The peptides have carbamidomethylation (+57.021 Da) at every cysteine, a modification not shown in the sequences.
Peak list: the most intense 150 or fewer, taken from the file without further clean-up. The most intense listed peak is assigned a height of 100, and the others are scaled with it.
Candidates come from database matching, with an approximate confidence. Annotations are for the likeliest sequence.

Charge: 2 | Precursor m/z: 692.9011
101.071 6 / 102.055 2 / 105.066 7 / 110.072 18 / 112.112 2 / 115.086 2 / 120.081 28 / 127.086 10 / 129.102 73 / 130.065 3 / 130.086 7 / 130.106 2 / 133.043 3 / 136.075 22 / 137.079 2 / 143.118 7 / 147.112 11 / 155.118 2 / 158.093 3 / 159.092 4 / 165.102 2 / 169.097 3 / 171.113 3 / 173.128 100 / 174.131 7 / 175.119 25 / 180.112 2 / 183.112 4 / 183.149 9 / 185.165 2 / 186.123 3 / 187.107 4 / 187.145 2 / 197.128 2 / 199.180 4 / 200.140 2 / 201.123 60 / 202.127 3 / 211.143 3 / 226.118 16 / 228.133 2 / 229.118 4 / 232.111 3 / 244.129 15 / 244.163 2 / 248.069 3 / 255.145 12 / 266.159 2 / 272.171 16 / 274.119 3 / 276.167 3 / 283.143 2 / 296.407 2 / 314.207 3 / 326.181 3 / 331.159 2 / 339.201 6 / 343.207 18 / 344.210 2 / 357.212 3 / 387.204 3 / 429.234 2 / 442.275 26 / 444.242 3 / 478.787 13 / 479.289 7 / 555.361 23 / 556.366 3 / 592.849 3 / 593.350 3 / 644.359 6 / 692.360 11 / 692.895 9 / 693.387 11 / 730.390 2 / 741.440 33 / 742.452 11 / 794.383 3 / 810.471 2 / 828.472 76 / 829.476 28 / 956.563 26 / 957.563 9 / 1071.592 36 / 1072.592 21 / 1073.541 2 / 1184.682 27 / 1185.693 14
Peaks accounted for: 173.128 = a2; 828.472 = y7; 201.123 = b2; 1071.592 = y9; 741.440 = y6; 829.476 = y7 isotope; 1184.682 = y10; 956.563 = y8; 442.275 = y4; 175.119 = y1; 555.361 = y5; 1072.592 = y9 isotope; 343.207 = y3; 272.171 = y2; 244.129 = internal DK; 1185.693 = y10 isotope; 478.787 = y8(2+); 255.145 = y2-17; 957.563 = y8 isotope; 174.131 = a2 isotope; 143.118 = internal VA-28; 479.289 = y8(2+) isotope; 644.359 = b6; 229.118 = internal LD; 183.112 = b2-18; 159.092 = imm(W); 314.207 = b3; 357.212 = internal LDK; 171.113 = internal VA; 387.204 = internal SWI; 592.849 = y10(2+); 202.127 = b2 isotope; 274.119 = internal SW; 556.366 = y5 isotope; 444.242 = internal LDKS; 326.181 = y3-17; 169.097 = internal AP; 158.093 = y1-17; 593.350 = y10(2+) isotope; 344.210 = y3 isotope; 429.234 = b4; 331.159 = internal DKS
Best hit: SILDKSWIVAPR [99%]
Calculated monoisotopic mass: 1383.7874 Da | Precursor mass error: +0.2 ppm | Bonds covered: 10 of 11 | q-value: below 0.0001 | Protein: Uncharacterized protein (DPMN_013757, A0A9D4S3Y4) | Residues: 458-469 | Precursor neutral mass: 1383.788 Da

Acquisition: The sample was taken from Dreissena polymorpha. The proteins had been digested by trypsin. The data come from Q Exactive HF.